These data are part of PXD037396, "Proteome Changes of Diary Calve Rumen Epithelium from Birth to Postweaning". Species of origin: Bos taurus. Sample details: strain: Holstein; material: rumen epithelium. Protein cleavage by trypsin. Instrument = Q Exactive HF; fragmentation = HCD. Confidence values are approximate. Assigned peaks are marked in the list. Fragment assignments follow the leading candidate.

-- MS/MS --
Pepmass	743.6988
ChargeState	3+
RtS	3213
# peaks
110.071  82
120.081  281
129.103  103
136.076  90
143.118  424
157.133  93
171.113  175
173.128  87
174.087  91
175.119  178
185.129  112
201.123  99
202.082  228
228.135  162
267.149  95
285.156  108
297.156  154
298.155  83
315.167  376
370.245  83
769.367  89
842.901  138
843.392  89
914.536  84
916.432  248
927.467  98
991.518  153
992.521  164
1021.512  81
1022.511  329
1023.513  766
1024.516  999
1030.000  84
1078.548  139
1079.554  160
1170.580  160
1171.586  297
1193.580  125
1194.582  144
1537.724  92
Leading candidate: no confident match